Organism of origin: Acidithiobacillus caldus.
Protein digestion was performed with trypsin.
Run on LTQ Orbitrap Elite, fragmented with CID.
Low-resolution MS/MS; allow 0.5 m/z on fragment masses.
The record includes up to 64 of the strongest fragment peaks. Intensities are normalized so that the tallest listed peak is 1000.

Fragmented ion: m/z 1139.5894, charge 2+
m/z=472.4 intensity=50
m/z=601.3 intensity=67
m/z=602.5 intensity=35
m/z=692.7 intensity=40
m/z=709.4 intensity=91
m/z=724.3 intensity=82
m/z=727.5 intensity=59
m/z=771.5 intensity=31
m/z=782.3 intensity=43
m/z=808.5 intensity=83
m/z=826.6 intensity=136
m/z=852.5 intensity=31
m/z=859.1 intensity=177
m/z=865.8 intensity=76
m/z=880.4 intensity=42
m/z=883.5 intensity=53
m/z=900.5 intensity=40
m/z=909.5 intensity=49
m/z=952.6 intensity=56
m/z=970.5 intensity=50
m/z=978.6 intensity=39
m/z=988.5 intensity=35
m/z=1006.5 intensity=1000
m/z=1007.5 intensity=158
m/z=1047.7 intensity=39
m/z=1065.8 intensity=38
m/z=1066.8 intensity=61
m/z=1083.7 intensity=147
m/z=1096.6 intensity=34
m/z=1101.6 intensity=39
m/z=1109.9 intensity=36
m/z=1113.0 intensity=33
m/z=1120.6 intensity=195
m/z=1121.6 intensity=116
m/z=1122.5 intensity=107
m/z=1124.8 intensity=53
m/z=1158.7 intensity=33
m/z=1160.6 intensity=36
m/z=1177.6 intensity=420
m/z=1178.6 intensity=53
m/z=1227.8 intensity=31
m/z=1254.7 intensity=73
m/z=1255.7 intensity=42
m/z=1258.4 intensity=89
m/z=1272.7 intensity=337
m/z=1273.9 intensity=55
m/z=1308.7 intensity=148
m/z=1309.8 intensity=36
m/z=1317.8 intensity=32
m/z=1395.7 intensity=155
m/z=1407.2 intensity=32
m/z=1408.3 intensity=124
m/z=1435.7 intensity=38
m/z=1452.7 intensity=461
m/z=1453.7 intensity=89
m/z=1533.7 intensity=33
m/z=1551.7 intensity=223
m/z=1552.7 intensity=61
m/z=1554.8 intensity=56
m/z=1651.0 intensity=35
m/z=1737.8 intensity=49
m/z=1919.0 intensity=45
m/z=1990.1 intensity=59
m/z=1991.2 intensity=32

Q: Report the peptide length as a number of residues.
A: A total of 23 residues.

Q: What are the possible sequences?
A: IINVTSVVGSMGNPGQSNYAAAK (fairly confident)

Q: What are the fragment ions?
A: {"709.4": "b7-H2O", "724.3": "y7", "727.5": "b7", "808.5": "b8-H2O", "826.6": "b8", "852.5": "y8", "883.5": "b9", "909.5": "y9", "952.6": "b10-H2O", "970.5": "b10", "988.5": "y10-H2O", "1006.5": "y10", "1007.5": "y10 13C", "1083.7": "b11-H2O", "1101.6": "b11", "1120.6": "y11", "1121.6": "y11 13C", "1158.7": "b12", "1160.6": "y12-NH3", "1177.6": "y12", "1178.6": "y12 13C", "1254.7": "b13-H2O", "1272.7": "b13", "1308.7": "y13", "1309.8": "y13 13C", "1395.7": "y14", "1435.7": "y15-NH3", "1452.7": "y15", "1453.7": "y15 13C", "1533.7": "y16-H2O", "1551.7": "y16", "1552.7": "y16 13C", "1554.8": "b16", "1919.0": "b19", "1990.1": "b20", "1991.2": "b20 13C"}

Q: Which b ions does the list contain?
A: b7, b8, b9, b10, b11, b12, b13, b16, b19 and b20.

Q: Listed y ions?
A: y7, y8, y9, y10, y11, y12, y13, y14, y15 and y16.

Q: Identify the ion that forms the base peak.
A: m/z 1006.5, ion y10, the last 10 residues (PGQSNYAAAK), charge 1+.